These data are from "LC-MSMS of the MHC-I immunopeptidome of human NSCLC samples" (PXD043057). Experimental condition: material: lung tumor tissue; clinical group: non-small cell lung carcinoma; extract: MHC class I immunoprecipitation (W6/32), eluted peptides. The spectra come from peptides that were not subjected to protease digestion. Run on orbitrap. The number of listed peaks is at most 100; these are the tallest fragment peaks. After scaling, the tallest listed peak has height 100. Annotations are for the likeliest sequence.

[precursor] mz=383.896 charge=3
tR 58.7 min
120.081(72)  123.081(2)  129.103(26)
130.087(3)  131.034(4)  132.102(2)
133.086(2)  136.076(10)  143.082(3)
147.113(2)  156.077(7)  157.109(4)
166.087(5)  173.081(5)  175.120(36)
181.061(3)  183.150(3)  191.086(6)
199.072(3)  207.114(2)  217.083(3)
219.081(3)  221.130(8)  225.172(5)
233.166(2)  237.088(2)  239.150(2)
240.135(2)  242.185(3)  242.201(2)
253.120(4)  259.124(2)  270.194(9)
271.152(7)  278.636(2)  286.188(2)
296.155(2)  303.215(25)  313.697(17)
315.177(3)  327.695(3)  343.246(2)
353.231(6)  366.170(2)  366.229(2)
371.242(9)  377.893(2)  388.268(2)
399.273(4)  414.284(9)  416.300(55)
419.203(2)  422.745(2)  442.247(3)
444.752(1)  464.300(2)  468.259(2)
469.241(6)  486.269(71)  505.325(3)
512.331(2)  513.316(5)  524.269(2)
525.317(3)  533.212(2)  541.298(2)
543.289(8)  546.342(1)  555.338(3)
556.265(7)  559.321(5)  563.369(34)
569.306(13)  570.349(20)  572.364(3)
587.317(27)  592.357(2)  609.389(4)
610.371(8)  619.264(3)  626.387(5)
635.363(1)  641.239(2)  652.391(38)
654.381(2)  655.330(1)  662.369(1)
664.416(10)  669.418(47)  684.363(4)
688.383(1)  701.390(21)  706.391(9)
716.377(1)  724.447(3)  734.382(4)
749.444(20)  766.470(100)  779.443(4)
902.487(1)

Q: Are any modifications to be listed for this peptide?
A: No modification to report.

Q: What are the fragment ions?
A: 175.120: y1 +R, 303.215: y2 +K, 416.300: y3 +L, 563.369: y4 +F, 664.416: y5 +T, 779.443: y6 +D, 270.194: b2 +RL, 371.242: b3 +T, 486.269: b4 +D, 587.317: b5 +T, 734.382: b6 +F, 157.109: y1-H2O, 286.188: y2-NH3, 399.273: y3-NH3, 546.342: y4-NH3, 353.231: b3-H2O, 468.259: b4-H2O, 469.241: b4-NH3, 569.306: b5-H2O, 716.377: b6-H2O, 242.201: a2, 343.246: a3, 559.321: a5, 706.391: a6, 377.893: p-H2O³⁺, 199.072: int(TD-H2O), 217.083: int(TD), 242.185: int(LK), 120.081: immonium F

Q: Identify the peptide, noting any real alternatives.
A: {"RLTDTFLKR": "99%"}

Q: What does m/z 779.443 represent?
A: m/z 779.443, ion y6, the last 6 residues (DTFLKR), charge 1+.

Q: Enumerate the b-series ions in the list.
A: b2, b3, b4, b5 and b6.